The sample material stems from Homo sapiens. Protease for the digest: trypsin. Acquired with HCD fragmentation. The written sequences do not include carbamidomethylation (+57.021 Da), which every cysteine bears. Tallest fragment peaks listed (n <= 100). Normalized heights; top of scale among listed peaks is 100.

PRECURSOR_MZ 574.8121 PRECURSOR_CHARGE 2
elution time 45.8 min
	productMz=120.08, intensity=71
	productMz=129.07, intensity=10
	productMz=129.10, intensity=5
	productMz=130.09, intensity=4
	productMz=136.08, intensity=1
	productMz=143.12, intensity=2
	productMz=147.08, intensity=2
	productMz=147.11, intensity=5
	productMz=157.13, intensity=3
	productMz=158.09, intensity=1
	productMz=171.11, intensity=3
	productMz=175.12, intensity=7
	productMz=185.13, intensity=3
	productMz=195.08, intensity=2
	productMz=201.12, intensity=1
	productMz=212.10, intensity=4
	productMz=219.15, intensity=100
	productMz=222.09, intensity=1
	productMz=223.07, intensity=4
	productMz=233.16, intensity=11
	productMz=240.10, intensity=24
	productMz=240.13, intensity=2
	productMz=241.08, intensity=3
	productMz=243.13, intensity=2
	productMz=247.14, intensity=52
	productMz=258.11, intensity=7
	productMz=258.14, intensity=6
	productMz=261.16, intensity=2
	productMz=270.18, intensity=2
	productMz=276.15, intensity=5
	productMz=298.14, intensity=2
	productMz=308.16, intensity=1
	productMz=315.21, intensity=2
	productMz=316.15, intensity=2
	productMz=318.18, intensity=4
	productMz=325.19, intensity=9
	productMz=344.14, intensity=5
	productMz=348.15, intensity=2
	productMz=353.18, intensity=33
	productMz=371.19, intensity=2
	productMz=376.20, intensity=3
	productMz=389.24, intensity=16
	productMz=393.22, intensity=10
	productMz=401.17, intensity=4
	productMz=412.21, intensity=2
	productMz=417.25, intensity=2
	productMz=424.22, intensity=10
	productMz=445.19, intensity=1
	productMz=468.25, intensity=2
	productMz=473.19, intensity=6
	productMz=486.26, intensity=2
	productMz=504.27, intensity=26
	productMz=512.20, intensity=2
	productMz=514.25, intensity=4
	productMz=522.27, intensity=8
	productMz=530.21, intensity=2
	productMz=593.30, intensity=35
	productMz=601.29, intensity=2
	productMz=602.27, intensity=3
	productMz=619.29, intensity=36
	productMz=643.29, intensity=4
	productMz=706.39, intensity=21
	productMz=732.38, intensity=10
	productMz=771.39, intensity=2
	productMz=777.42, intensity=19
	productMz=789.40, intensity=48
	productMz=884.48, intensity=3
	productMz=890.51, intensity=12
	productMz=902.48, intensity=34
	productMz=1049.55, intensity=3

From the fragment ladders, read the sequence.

Charge 2+ and m/z 574.8121 put the neutral mass of the precursor at 1147.610 Da.

In the y series, reading runs from the C-terminus and begins at water plus a proton (19.018):
y1 147.11: +128.09 = K
y2 276.15: +129.04 = E
y3 389.24: +113.09 = L/I
y4 504.27: +115.03 = D
y5 619.29: +115.02 = possibly D
y6 732.38: +113.09 = L/I
y7 789.40: +57.02 = G
y8 902.48: +113.08 = L/I
y9 1049.55: +147.07 = F
Gap from the last y ion to MH+: 99.07 = V

b series, N-terminal end first, starting from the mass of a proton (1.007):
b2 247.14: +246.13 = tentatively F + V, order unknown
b4 417.25: +170.11 = tentatively A + V, or G + L/I, order unknown

These singly charged ions give only part of the sequence: VFLGL[115.02 Da]DLEK. Mass does not tell L from I, so L stands for either.

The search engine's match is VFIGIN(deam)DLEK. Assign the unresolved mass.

Gap 115.02 -> N(deam) (115.027)
Whole peptide: calculated 1147.612 Da, measured 1147.610.

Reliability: near certain
Peak annotations: 147.11 y1; 276.15 y2; 389.24 y3; 504.27 y4; 619.29 y5; 732.38 y6; 789.40 y7; 902.48 y8; 1049.55 y9; 247.14 b2; 417.25 b4; 129.10 y1-18; 130.09 y1-17; 258.14 y2-18; 486.26 y4-18; 601.29 y5-18; 602.27 y5-17; 771.39 y7-18; 884.48 y8-18; 219.15 a2; 143.12 IG-28 internal; 171.11 IG internal; 233.16 FI-28 internal; 243.13 LE internal; 261.16 FI internal; 318.18 FIG internal; 344.14 IN(deam)D internal; 401.17 GIN(deam)D internal; 473.19 N(deam)DLE internal; 120.08 imm(F)